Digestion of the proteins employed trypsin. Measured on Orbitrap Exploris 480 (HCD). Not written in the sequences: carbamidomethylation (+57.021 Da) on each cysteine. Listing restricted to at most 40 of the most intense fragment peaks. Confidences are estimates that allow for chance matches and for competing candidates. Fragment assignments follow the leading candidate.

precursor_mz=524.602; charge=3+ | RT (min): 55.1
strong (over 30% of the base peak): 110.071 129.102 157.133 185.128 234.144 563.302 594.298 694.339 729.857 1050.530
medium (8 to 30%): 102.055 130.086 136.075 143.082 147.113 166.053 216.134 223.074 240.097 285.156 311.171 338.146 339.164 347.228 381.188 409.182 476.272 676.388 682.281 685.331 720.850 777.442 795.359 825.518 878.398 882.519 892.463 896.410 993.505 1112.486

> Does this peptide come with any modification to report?
No reportable modification.

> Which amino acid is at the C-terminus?
K, that is, lysine.

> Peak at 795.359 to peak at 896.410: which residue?
They sit 101.051 apart, and that matches threonine (T) (residue mass 101.048).

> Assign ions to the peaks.
mz,ion
147.113,y1
234.144,y2
347.228,y3
476.272,y4
563.302,y5
676.388,y6
777.442,y7
892.463,y8
993.505,y9
1050.530,y10
594.298,y11^2
694.339,y13^2
729.857,y14^2
185.128,b2
795.359,b8
896.410,b9
129.102,y1-H2O
130.086,y1-NH3
216.134,y2-H2O
685.331,y13-H2O^2
720.850,y14-H2O^2
878.398,b9-H2O
157.133,a2
143.082,internal AA
338.146,internal AEH
409.182,internal AAEH
102.055,imm. E
110.071,imm. H

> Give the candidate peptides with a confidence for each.
LAAEHGTDTLSEISK (confidence 99%)

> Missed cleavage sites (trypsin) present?
Missed sites: 0.